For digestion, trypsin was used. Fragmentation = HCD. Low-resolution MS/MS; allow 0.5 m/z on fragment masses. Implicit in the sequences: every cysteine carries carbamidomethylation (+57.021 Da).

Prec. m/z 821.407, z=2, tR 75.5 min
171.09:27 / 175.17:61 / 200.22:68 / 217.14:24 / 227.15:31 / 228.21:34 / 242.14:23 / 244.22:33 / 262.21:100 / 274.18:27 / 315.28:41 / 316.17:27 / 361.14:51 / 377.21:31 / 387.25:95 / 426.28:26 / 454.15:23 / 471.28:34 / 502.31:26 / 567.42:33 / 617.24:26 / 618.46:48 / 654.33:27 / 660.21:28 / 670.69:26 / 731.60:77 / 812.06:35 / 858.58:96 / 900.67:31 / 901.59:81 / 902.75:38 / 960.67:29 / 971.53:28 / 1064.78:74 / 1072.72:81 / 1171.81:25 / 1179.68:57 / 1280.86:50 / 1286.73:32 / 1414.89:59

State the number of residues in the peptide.
A total of 15 residues.

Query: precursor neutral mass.
Computed: 1640.799 Da. Method: (m/z − 1.00728) × 2.

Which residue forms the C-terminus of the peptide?
It is arginine (R).

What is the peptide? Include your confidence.
- NLGADVTILQDDPDR - 0.99

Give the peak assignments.
- y1, 175.17
- y3, 387.25
- y4, 502.31
- y5, 617.24
- y7, 858.58
- y8, 971.53
- y9, 1072.72
- y10, 1171.81
- y11, 1286.73
- y13, 1414.89
- b2, 228.21
- b5, 471.28
- y12-H2O^2, 670.69
- b5-NH3, 454.15
- b7-NH3, 654.33
- a2, 200.22

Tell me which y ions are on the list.
y1, y3, y4, y5, y7, y8, y9, y10, y11 and y13.

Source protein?
NADPH quinone oxidoreductase, putative (DR_1061, Q9RVG8), residues 245 to 259.